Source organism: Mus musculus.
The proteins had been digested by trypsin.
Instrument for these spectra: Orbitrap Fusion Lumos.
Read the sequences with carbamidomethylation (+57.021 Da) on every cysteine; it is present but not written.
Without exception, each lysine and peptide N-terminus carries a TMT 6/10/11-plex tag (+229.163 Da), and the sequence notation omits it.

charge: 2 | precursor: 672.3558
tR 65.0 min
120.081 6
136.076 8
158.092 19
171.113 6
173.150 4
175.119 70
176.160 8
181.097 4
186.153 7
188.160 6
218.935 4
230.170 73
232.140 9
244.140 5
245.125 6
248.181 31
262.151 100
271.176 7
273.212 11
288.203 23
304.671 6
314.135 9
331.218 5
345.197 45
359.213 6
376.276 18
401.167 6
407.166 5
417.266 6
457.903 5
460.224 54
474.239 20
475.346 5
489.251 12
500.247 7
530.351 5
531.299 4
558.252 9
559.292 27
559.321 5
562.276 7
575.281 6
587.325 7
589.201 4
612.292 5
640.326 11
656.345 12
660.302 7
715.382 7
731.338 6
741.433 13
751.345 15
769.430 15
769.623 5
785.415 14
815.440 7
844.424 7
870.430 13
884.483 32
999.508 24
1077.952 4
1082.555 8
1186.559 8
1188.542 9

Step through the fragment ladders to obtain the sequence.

The neutral mass calculated from the precursor m/z 672.3558 and charge 2+ is 1342.697 Da.

y series read C-terminus first; origin at water plus a proton (19.018):
y1 175.119: +156.101 = R
y2 262.151: +87.032 = S
y? 575.281: +313.130 = an open gap
y? 785.415: +210.134 = a gap that could be L/I + P
y? 884.483: +99.068 = V
y? 999.508: +115.025 = D
Taking the last y ion from MH+ leaves 344.20 = a mass that would fit D, after taking off the terminal +229.16

b series, N-terminal residue first, counted from a proton (1.007):
b1 345.197: +344.190 = a mass that would fit D, after taking off the terminal +229.16
b2 460.224: +115.027 = D
b3 559.292: +99.068 = V
b4 656.345: +97.053 = P
b5 769.430: +113.085 = L/I
b? 1082.555: +313.125 = an open gap
End of the b ladder to MH+ - H2O: 243.14 = a gap that could be R + S

Result: <gap 344.190>DVPL<gap 313.125>SR, incomplete where a mass is shown. I and L are not distinguished.

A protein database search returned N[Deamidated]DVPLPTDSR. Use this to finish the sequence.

344.190: [TMT6plex]-N[Deamidated], 344.190 by calculation
313.125: PTD, 313.127 by calculation
The whole peptide comes to 1342.693 Da, against 1342.697 measured.

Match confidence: confident
Peak assignments: y2 (262.151), tag ion (230.170), y1 (175.119), b2 (460.224), b1 (345.197), y8 (884.483), b3 (559.292), y9 (999.508), y1-NH3 (158.092), b5 (769.430), y7 (785.415), a5 (741.433), b4 (656.345), PTD internal (314.135), y5-NH3 (558.252), b8 (1082.555), y5 (575.281), y2-NH3 (245.125), PTDS internal (401.167), y2-H2O (244.140), a3 (531.299)